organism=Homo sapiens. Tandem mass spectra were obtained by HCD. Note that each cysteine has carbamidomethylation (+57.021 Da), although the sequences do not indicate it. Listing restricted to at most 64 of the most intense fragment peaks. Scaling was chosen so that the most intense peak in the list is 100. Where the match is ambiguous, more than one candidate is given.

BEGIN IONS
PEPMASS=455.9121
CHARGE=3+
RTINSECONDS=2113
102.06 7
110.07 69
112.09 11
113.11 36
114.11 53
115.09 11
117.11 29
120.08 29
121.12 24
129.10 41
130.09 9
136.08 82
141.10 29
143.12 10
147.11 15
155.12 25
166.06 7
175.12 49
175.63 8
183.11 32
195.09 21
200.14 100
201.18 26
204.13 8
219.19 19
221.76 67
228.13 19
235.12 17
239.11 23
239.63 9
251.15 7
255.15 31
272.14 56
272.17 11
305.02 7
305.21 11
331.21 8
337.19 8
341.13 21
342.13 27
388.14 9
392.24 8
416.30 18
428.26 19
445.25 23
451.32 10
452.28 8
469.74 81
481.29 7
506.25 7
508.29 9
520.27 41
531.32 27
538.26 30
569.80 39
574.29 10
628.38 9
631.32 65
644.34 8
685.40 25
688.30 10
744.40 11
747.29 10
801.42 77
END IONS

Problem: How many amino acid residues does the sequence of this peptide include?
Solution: 13 residues in total.

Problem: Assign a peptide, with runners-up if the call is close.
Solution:
  NIVTHGIGENGVR - 0.99

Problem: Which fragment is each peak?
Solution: 102.06 is imm E; 110.07 is imm H; 112.09 is imm R-NH3; 175.12 is y1; 200.14 is a2; 228.13 is b2; 331.21 is y3; 445.25 is y4; 469.74 is y9++; 520.27 is y10++; 538.26 is b11-NH3++; 569.80 is y11++; 574.29 is y5; 631.32 is y6; 744.40 is y7; 801.42 is y8

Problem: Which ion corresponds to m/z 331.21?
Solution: The identity of the m/z 331.21 peak is y3: the last 3 residues (GVR), charge 1+.

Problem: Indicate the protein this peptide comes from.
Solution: Low-density lipoprotein receptor-related protein 2 (LRP2, P98164), residues 2136 to 2148.

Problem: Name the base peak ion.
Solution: mz=200.14; ion=a2; description=the first 2 residues (NI), charge 1+, minus CO